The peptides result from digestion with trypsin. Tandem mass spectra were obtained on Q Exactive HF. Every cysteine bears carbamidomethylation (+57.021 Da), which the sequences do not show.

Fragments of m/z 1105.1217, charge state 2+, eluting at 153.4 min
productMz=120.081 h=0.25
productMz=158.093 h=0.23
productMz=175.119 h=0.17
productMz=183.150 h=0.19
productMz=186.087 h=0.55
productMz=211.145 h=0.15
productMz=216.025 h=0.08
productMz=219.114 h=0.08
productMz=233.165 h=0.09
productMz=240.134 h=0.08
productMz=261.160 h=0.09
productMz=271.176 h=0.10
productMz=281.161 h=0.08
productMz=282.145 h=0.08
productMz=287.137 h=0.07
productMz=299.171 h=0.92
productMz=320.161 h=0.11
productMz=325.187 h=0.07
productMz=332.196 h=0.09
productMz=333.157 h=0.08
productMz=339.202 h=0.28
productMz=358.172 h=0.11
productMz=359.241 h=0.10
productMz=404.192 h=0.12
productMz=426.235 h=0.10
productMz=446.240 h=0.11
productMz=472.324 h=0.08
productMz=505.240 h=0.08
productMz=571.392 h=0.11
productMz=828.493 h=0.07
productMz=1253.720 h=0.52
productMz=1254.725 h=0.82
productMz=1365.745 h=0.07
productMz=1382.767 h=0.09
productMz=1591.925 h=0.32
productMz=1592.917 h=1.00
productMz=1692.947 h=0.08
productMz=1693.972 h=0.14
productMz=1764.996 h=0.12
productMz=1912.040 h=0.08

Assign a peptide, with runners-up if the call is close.
  NAIFATPLQPSLQQEVILAR | 99%

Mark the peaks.
120.081 (imm. F) | 158.093 (a2) | 175.119 (y1) | 183.150 (internal-PL-CO) | 186.087 (b2) | 211.145 (internal-PL) | 219.114 (internal-FA) | 233.165 (internal-IF-CO) | 261.160 (internal-IF) | 271.176 (a3) | 281.161 (b3-H2O) | 282.145 (b3-NH3) | 299.171 (b3) | 320.161 (internal-FAT) | 332.196 (internal-AIF) | 339.202 (internal-PLQ) | 359.241 (y3) | 426.235 (internal-LQPS) | 446.240 (b4) | 472.324 (y4) | 571.392 (y5) | 828.493 (y7) | 1253.720 (y11) | 1591.925 (y14)

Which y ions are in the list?
y1, y3, y4, y5, y7, y11 and y14.

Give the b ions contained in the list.
b2, b3 and b4.